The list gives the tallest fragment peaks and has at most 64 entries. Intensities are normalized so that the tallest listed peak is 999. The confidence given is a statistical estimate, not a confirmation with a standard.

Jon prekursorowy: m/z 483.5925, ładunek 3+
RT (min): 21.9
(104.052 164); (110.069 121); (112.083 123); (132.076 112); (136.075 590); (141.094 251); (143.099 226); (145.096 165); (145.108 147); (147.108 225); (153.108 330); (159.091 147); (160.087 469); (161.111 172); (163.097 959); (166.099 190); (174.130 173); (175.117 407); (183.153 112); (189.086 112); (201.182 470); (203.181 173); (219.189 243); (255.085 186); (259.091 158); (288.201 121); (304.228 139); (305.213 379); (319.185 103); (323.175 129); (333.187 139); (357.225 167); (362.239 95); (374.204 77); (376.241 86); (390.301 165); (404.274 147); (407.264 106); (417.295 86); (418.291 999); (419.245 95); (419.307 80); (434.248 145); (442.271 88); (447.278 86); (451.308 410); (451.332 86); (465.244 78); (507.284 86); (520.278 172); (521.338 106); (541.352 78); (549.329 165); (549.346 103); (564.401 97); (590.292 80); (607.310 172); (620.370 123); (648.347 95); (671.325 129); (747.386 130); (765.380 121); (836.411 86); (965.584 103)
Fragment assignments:
175.117: y1
671.325: y5
418.291: b1
549.329: b2
620.370: b3
607.310: y5-CH4SO
765.380: y7-CH4SO
390.301: a1
521.338: a2
104.052: immonium M
136.075: immonium Y
Best hit: (+304.21)-LMAGTSYVM(+15.99)R
Match probability: 0.80
Not ruled out: none
Neutral mass: 1447.756 Da

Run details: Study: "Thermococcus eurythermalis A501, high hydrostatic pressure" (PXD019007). Derived from Thermococcus eurythermalis. Recorded for this sample: strain: A501; material: cells; medium: Thermococcales rich medium; genome: CP008887-CP008888. Proteins were proteolysed with trypsin. The instrument was TripleTOF 5600.